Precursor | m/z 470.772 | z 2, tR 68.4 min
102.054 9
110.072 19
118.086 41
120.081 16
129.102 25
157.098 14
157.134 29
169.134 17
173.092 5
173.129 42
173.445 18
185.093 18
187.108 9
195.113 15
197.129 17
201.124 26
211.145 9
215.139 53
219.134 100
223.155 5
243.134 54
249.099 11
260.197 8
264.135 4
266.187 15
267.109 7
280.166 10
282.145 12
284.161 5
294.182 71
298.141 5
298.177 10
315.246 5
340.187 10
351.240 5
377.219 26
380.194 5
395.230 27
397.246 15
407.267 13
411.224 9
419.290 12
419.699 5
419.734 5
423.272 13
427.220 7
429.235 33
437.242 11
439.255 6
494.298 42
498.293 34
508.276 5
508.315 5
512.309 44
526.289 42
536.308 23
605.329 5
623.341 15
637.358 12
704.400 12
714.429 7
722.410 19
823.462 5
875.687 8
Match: LEVSPPVTV
Certainty: 0.99
Mods: none
Explained intensity: 67%
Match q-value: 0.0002
Annotated peaks: y1+ = 118.086 | y2+ = 219.134 | y5+ = 512.309 | b2+ = 243.134 | b4+ = 429.235 | b5+ = 526.289 | b6+ = 623.341 | b7+ = 722.410 | b8+ = 823.462 | y2-H2O+ = 201.124 | y4-H2O+ = 397.246 | y5-H2O+ = 494.298 | b4-H2O+ = 411.224 | b5-H2O+ = 508.276 | b6-H2O+ = 605.329 | b7-H2O+ = 704.400 | a2+ = 215.139 | a5+ = 498.293 | int(SP-CO) = 157.098 | int(PV-CO) = 169.134 | int(SP) = 185.093 | int(VS) = 187.108 | int(PP) = 195.113 | int(PV) = 197.129 | int(SPP-H2O) = 264.135 | int(PVT-H2O) = 280.166 | int(SPP) = 282.145 | int(VSP) = 284.161 | int(PPV) = 294.182 | int(PVT) = 298.177 | int(PPVT) = 395.230 | immonium E = 102.054

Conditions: Species sampled: Homo sapiens. Peptides analyzed as is, no protease digest. The spectra were recorded on Orbitrap Fusion.